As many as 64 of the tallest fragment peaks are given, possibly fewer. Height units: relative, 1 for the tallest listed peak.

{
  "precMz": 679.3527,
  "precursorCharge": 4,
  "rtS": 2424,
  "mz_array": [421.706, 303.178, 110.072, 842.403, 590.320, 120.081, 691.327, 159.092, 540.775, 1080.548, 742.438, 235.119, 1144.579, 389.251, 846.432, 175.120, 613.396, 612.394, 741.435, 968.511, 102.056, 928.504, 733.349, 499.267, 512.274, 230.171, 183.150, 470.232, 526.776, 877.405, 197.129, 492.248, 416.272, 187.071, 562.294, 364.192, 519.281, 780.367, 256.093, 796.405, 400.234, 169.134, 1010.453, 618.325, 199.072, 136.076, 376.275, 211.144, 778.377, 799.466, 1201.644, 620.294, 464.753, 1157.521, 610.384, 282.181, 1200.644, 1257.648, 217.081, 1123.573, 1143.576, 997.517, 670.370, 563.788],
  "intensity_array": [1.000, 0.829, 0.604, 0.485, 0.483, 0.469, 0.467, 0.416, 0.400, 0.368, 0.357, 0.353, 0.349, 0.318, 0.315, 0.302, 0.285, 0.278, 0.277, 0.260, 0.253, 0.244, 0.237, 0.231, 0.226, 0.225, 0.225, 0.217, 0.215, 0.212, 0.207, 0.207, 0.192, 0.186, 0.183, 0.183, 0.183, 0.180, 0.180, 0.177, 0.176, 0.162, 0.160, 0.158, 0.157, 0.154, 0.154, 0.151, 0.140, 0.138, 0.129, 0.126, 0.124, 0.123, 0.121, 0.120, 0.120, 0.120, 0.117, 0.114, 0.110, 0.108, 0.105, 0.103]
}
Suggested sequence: [TMT6plex]-SAMAHDPIAPVLSDPHLDTVDQR, 99%
PTMs: a TMT 6/10/11-plex tag on the N-terminus
Chemical formula: C114[13C]4H189N32[15N]O38S
Calculated monoisotopic mass: 2713.3697 Da
Error: +4.4 ppm
Share of listed intensity explained: 55%
Backbone bonds with an ion: 14 of 22
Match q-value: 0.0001
Source protein: FAM20 C-terminal domain-containing protein (Fam20b, A6ID16)
Stretches of unproven order: S1-M3, P10-D14, T19-D21
Ion assignments: {"immonium H": 110.072, "int PV-28": 169.134, "y1": 175.120, "int PI-28": 183.150, "int PV": 197.129, "int DT-18": 199.072, "int PI": 211.144, "int DT": 217.081, "tag ion": 230.171, "int PH": 235.119, "int PIA": 282.181, "y2": 303.178, "b5^2": 364.192, "b6^2": 421.706, "b7^2": 470.232, "y8^2": 492.248, "y4-18": 499.267, "int PVLSD": 512.274, "b3": 519.281, "b8^2": 526.776, "y9^2": 540.775, "b9^2": 562.294, "b4": 590.320, "y5": 618.325, "y6": 733.349, "y14^2": 796.405, "b6": 842.403, "y7": 846.432, "y9": 1080.548, "b9": 1123.573}
Probable co-eluting peptide: [TMT6plex]-ETC[Carbamidomethyl]AWFTENYEQAR/3 at m/z 678.65, with b3 620.294, b4 691.327, y6 780.367, b5 877.405, y8 1010.453, y9 1157.521

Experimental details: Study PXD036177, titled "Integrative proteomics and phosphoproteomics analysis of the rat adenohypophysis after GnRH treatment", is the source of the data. Sample source (organism): Rattus norvegicus. Experimental condition: material: adenohypophysis; multiplexed conditions: negative control and GnRH (gonadorelin) treated. Proteins were digested with trypsin. Instrument used: Q Exactive HF. Fragmentation used: HCD.